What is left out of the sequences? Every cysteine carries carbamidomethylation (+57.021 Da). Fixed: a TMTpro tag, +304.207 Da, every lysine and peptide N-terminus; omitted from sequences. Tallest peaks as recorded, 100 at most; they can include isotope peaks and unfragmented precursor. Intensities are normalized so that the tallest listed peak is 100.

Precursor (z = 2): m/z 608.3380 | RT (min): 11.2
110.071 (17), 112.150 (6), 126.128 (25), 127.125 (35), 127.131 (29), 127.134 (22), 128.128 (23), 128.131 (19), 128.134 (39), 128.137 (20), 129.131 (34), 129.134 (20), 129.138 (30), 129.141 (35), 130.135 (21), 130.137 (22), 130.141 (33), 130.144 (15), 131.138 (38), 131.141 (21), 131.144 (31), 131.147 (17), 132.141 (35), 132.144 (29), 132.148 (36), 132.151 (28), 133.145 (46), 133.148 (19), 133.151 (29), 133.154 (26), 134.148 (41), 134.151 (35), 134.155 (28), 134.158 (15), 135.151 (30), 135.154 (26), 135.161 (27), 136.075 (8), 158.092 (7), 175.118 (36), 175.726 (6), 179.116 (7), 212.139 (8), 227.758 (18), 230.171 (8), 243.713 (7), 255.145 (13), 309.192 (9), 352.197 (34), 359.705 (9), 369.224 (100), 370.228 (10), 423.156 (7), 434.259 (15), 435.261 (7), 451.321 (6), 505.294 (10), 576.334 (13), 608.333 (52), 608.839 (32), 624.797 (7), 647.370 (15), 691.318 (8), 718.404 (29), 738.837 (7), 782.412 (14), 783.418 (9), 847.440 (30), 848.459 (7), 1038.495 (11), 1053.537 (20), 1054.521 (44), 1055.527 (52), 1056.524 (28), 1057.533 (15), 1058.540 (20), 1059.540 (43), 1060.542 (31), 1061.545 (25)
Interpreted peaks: 175.118 (y1), 369.224 (y3), 782.412 (y8), 434.259 (b1), 505.294 (b2), 576.334 (b3), 647.370 (b4), 718.404 (b5), 847.440 (b6), 158.092 (y1-17), 255.145 (y2-17), 352.197 (y3-17), 608.333 (parent^2+), 126.128 (reporter), 127.125 (reporter), 127.131 (reporter), 127.134 (reporter), 128.128 (reporter), 128.131 (reporter), 128.134 (reporter), 128.137 (reporter), 129.131 (reporter), 129.134 (reporter), 129.138 (reporter), 129.141 (reporter), 130.135 (reporter), 130.137 (reporter), 130.141 (reporter), 130.144 (reporter), 131.138 (reporter), 131.141 (reporter), 131.144 (reporter), 131.147 (reporter), 132.141 (reporter), 132.144 (reporter), 132.148 (reporter), 132.151 (reporter), 133.145 (reporter), 133.148 (reporter), 133.151 (reporter), 133.154 (reporter), 134.148 (reporter), 134.151 (reporter), 134.155 (reporter), 134.158 (reporter), 135.151 (reporter), 135.154 (reporter), 135.161 (reporter), 370.228 (y3 isotope), 435.261 (b1 isotope), 608.839 (parent^2+ isotope), 783.418 (y8 isotope)
Leading candidate: EAAAAEPPR
Probability: 99%
Monoisotopic mass: 1214.6580 Da
Error: +2.8 ppm
Share of listed intensity explained: 77%
Backbone bonds with an ion: 7 of 8
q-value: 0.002

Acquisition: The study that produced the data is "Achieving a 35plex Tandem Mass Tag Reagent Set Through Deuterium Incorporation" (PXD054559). Species sampled: Homo sapiens. Sample details: material: cells. The digestion used trypsin. Fragment ions were generated by HCD.